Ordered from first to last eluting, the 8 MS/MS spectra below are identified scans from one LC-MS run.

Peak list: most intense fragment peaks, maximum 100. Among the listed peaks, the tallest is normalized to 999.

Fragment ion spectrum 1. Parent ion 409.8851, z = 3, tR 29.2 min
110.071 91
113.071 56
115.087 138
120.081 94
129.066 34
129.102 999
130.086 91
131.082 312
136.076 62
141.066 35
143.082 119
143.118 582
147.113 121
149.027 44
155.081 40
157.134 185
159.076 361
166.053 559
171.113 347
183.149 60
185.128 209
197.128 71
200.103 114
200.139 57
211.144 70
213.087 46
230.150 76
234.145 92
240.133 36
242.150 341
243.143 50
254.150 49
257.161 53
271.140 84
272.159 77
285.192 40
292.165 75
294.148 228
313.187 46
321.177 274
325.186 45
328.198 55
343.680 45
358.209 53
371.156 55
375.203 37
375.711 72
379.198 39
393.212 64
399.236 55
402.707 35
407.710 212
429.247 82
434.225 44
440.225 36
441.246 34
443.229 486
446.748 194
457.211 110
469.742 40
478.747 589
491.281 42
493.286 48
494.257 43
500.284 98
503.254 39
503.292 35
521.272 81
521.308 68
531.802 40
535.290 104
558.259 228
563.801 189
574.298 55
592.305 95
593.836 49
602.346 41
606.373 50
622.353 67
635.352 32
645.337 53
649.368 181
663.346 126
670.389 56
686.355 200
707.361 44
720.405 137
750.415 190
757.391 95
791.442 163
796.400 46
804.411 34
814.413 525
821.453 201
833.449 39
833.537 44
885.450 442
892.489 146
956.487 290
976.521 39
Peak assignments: y1 166.053 | y2 294.148 | y3 457.211 | y4 558.259 | y5 686.355 | y5^2 343.680 | y6 757.391 | y6^2 379.198 | y7 814.413 | y7^2 407.710 | y8 885.450 | y8^2 443.229 | y9 956.487 | y9^2 478.747 | y10^2 535.290 | y11^2 563.801 | b2 159.076 | b3 272.159 | b8 670.389 | b11^2 531.802 | y2-CH4SO 230.150 | y3-CH4SO 393.212 | y4-CH4SO 494.257 | y5-CH4SO 622.353 | y7-CH4SO 750.415 | y7-H2O 796.400 | y7-CH4SO^2 375.711 | y8-CH4SO 821.453 | y8-H2O^2 434.225 | y9-CH4SO 892.489 | y9-CH4SO^2 446.748 | y9-H2O^2 469.742 | y10-CH4SO^2 503.292 | b2-H2O 141.066 | b3-H2O 254.150 | b4-H2O 325.186 | a2 131.082 | internal-AA-CO 115.087 | internal-AG 129.066 | internal-AA 143.082 | internal-GL-CO 143.118 | internal-LA-CO 157.134 | internal-GL 171.113 | internal-LA 185.128 | internal-AAG 200.103 | internal-AK 200.139 | internal-GLA 242.150 | internal-GAK 257.161 | internal-AAGA 271.140 | internal-YK 292.165 | internal-GLAA 313.187 | internal-AGAK 328.198 | internal-GAKT 358.209 | internal-KTYK 521.308 | imm. Y 136.076
Proposed peptide: TGLAAGAKTYKM(+15.99)
ID confidence: 99%
Other candidates: nothing close

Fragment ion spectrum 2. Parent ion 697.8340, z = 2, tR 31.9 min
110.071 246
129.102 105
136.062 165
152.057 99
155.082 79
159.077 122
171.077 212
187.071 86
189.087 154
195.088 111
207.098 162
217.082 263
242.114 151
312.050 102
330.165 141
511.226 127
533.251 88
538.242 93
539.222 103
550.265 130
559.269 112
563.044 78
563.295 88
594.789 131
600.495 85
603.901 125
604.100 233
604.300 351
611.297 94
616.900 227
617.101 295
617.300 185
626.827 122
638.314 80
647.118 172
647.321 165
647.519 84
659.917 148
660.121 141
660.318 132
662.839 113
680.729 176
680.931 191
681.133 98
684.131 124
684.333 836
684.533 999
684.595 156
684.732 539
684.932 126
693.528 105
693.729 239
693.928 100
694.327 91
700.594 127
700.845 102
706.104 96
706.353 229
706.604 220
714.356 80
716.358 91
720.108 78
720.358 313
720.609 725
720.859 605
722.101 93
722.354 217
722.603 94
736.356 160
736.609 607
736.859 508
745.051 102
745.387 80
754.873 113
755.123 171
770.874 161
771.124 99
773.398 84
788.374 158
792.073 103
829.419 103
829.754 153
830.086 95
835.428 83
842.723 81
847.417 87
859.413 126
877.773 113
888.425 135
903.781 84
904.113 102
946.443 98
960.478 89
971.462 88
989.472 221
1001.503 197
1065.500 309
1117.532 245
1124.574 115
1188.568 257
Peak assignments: y2 207.098 | y10 1065.500 | y10^2 533.251 | b2 217.082 | b3 330.165 | b8 888.425 | b9 989.472 | b10 1117.532 | b10^2 559.269 | b11 1188.568 | b11^2 594.789 | y10-CH4SO 1001.503 | b9-H2O 971.462 | b10-H2O^2 550.265 | b11-CH4SO 1124.574 | a2 189.087
Proposed peptide: TDLPSRM(+15.99)ATQAST
ID confidence: 90%
Other candidates: nothing close

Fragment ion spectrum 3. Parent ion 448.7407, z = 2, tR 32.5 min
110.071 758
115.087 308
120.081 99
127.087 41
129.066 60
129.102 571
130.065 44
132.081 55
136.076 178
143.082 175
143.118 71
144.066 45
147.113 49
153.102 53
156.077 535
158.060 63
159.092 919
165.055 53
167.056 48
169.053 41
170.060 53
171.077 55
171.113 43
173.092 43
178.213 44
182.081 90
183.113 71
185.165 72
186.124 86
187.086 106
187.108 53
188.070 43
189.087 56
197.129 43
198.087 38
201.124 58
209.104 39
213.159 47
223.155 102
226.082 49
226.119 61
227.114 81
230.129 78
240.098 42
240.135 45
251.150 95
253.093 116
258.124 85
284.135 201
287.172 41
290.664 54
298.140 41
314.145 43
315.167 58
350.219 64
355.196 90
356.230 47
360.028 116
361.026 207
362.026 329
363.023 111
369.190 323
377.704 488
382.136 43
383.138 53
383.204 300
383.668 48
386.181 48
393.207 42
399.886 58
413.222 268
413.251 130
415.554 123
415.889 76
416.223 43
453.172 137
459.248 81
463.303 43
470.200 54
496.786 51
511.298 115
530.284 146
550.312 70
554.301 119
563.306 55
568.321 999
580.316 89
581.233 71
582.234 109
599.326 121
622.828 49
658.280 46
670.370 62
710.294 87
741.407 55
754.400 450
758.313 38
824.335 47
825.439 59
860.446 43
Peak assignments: y1 156.077 | y2 227.114 | y3 284.135 | y4 383.204 | y5 511.298 | y6 568.321 | y7 754.400 | y7^2 377.704 | y8 825.439 | y8^2 413.222 | b2 143.082 | b4 386.181 | b7 670.370 | b8 741.407 | y2-H2O 209.104 | y7-NH3^2 369.190 | a2 115.087 | internal-GA 129.066 | internal-GK 186.124 | internal-AW-CO 230.129 | internal-AW 258.124 | internal-KVGA 356.230 | imm. H 110.071 | imm. W 159.092
Proposed peptide: AAWGKVGAH
ID confidence: 99%
Other candidates: nothing close

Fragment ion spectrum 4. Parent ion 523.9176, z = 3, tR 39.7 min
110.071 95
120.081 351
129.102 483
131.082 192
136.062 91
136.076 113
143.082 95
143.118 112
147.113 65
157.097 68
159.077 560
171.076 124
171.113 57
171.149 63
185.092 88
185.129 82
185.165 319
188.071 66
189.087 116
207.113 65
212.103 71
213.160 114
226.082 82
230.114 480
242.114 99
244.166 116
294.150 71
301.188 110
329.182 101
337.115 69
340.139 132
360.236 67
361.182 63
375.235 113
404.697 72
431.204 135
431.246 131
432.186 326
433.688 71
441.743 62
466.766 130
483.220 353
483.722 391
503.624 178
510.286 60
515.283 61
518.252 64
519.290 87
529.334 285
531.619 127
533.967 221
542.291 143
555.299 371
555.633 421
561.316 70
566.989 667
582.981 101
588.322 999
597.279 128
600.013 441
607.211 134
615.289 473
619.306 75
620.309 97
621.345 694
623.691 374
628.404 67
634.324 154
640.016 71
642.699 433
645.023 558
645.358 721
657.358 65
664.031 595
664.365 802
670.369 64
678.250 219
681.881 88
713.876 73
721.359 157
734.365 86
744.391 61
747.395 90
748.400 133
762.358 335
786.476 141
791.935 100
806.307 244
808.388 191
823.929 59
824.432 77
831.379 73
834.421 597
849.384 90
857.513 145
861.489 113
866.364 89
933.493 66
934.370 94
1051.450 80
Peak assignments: y1 147.113 | y2 244.166 | y5 634.324 | y6 721.359 | y6^2 361.182 | y7 808.388 | y7^2 404.697 | b3 431.204 | b5 615.289 | b6 762.358 | b7 849.384 | b9 1051.450 | y1-H2O 129.102 | y6-CH4SO 657.358 | y6-CH4SO^2 329.182 | y7-CH4SO 744.391 | b5-H2O 597.279 | b7-H2O 831.379 | a6 734.365 | imm. F 120.081 | imm. Y 136.076
Proposed peptide: (-17.03)-QYRPSFSSDM(+15.99)KPK
ID confidence: 90%
Other candidates: nothing close

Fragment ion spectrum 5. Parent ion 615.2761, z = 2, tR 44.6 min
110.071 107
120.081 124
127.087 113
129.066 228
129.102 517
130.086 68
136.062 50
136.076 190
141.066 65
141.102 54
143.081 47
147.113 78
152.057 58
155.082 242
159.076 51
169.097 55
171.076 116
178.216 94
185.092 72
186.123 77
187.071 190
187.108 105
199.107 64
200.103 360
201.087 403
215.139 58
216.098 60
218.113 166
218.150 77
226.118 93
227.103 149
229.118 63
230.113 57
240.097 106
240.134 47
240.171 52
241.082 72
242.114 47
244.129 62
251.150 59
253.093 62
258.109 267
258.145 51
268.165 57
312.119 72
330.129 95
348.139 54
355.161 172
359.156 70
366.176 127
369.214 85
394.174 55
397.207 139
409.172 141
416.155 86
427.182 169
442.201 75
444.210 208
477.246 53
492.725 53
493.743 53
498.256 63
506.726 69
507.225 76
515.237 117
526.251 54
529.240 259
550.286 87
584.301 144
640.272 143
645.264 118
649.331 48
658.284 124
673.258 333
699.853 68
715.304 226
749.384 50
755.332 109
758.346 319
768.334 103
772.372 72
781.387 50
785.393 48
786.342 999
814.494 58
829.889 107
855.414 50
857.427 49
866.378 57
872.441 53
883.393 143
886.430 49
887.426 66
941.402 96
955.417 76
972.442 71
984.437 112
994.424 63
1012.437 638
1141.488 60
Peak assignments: y2 218.113 | y4 444.210 | y8 972.442 | b2 129.066 | b3 258.109 | b6 673.258 | b7 786.342 | b8 883.393 | b8^2 442.201 | b9 1012.437 | b9^2 506.726 | y2-H2O 200.103 | y2-NH3 201.087 | y3-NH3 330.129 | y4-NH3 427.182 | y8-NH3 955.417 | y10-NH3 1141.488 | b3-H2O 240.097 | b7-H2O 768.334 | b9-H2O 994.424 | a3 230.113 | a6 645.264 | a7 758.346 | a9 984.437 | internal-PEQ 355.161 | internal-DHL 366.176 | internal-YDH 416.155 | internal-HLPE 477.246 | internal-YDHL 529.240 | imm. H 110.071 | imm. Y 136.076 | b9^2+i 507.225
Proposed peptide: AGEYDHLPEQA
ID confidence: 99%
Other candidates: nothing close

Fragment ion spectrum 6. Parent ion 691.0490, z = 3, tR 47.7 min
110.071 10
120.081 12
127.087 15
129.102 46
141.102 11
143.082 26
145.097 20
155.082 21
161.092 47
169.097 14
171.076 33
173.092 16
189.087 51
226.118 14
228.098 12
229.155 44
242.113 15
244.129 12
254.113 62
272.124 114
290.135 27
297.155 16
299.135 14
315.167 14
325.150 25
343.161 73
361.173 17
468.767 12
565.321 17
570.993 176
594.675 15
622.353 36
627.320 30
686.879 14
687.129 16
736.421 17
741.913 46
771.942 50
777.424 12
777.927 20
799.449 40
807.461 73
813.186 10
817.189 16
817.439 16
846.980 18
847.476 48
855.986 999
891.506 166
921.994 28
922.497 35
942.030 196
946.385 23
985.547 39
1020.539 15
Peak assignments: y2 229.155 | y12^2 736.421 | y13^2 771.942 | y14^2 807.461 | y15^2 855.986 | y16^2 891.506 | y16^3 594.675 | y17^2 942.030 | y18^2 985.547 | b2 189.087 | b3 290.135 | b4 361.173 | b17^2 921.994 | y15-H2O^2 846.980 | y15-NH3^2 847.476 | b2-H2O 171.076 | b3-H2O 272.124 | b4-H2O 343.161 | a2 161.092 | internal-AP-CO 141.102 | internal-AA 143.082 | internal-TA-CO 145.097 | internal-TA-H2O 155.082 | internal-AP 169.097 | internal-TA 173.092 | internal-SPN 299.135 | b17^2+i 922.497
Proposed peptide: TSTAPAASPNVRRLEYKPI
ID confidence: 90%
Other candidates: nothing close

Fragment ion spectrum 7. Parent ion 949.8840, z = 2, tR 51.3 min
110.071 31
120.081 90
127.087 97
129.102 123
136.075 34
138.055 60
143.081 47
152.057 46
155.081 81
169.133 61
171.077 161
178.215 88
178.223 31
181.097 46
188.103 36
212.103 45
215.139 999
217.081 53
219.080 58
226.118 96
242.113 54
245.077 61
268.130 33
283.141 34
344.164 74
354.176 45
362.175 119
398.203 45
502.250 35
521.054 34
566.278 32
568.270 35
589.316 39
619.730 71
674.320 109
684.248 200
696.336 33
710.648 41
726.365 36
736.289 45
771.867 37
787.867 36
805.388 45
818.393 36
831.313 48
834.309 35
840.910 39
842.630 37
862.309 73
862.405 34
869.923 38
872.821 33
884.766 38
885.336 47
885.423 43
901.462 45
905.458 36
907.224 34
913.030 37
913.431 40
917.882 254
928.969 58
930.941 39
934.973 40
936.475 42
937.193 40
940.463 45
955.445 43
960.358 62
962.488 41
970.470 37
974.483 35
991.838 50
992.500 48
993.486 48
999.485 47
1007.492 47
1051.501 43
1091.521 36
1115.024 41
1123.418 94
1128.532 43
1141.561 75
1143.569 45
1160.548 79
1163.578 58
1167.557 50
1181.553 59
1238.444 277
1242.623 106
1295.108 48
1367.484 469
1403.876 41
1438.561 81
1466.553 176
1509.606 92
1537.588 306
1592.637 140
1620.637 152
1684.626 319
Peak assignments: y2 215.139 | y3 362.175 | b2 245.077 | b7 831.313 | b8 960.358 | b9 1123.418 | b10 1238.444 | b10^2 619.730 | b11 1367.484 | b11^2 684.248 | b12 1466.553 | b13 1537.588 | b14 1684.626 | y3-H2O 344.164 | b14-CH4SO 1620.637 | b14-NH3^2 834.309 | a2 217.081 | a12 1438.561 | a13 1509.606 | prec-CH4SO^2 917.882 | internal-AM(+15.99) 219.080 | imm. Y 136.075
Proposed peptide: DEEEGRDEYDEVAM(+15.99)PV
ID confidence: 99%
Other candidates: nothing close

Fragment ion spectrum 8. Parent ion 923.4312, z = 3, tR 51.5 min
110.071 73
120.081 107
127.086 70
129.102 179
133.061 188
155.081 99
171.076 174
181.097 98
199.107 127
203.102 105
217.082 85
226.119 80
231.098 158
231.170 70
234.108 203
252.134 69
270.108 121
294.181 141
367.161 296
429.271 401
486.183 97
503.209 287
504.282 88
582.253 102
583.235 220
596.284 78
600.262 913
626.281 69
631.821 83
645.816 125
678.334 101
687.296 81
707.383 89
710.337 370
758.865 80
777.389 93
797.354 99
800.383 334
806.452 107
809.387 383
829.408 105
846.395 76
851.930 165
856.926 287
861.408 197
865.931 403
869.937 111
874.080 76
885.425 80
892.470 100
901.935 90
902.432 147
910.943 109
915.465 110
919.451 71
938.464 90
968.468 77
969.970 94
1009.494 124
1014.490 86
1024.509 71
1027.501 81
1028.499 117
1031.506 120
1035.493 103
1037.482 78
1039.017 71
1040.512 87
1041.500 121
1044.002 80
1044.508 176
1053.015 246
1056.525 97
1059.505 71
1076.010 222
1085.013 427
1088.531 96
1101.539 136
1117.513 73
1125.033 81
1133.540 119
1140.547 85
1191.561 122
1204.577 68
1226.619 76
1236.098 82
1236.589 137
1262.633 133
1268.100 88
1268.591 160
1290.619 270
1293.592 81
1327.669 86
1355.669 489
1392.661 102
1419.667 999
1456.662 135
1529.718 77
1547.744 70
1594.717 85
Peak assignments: y1 133.061 | y2 234.108 | y5 503.209 | y6 600.262 | y7 687.296 | b2 231.098 | b10 1293.592 | b11 1456.662 | b12^2 797.354 | b13^2 861.408 | b14^2 910.943 | b16^2 1041.500 | b17^2 1085.013 | b18^2 1133.540 | b21^2 1268.100 | y2-NH3 217.082 | y5-NH3 486.183 | y6-H2O 582.253 | y6-NH3 583.235 | b11-CH4SO 1392.661 | b12-CH4SO 1529.718 | b14-H2O^2 901.935 | b14-NH3^2 902.432 | b17-H2O^2 1076.010 | b18-NH3^2 1125.033 | a2 203.102 | internal-PPG 252.134 | internal-PGD 270.108 | internal-PPGD 367.161 | imm. H 110.071 | imm. F 120.081
Proposed peptide: TEIM(+15.99)NQREQFYHKVNFSPPGDTN
ID confidence: 99%
Other candidates: nothing close

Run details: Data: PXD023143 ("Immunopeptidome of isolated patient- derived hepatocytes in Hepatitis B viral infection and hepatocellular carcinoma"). Species sampled: Homo sapiens. Sample conditions: extract: HLA-I bound peptides (immunoprecipitation). Peptides analyzed as is, no protease digest. Instrument used: Orbitrap Fusion Lumos. Fragmentation used: HCD.